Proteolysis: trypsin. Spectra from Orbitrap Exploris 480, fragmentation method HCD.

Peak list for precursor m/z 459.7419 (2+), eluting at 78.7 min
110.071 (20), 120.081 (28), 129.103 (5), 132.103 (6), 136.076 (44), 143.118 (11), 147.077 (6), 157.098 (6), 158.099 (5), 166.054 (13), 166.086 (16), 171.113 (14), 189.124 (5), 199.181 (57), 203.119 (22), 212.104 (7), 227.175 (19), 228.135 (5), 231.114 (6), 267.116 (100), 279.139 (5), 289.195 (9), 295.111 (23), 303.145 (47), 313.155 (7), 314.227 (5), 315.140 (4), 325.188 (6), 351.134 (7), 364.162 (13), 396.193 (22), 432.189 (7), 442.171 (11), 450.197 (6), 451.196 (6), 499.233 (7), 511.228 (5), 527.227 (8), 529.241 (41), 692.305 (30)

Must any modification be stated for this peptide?
No, none to report.

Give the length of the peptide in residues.
Peptide length = 7 residues.

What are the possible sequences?
LLYPEHF
Certainty: 99%
Also possible: none in contention

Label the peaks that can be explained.
199.18 -> a2 | 303.15 -> y2 | 136.08 -> imm. Y | 529.24 -> y4 | 692.31 -> y5 | 120.08 -> imm. F | 110.07 -> imm. H | 227.18 -> b2 | 166.09 -> y1 | 364.16 -> int(PEH) | 527.23 -> int(YPEH) | 432.19 -> y3 | 511.23 -> y4-18

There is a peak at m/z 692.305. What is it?
The peak at m/z 692.305 comes from y5, that is, the last 5 residues (YPEHF), charge 1+.

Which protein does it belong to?
Serine/threonine-protein phosphatase (ppp5c, F6NMN3), residues 281 to 287.

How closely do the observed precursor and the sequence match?
Computed m/z 459.7396, giving +4.9 ppm error.

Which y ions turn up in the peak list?
y1, y2, y3, y4 and y5.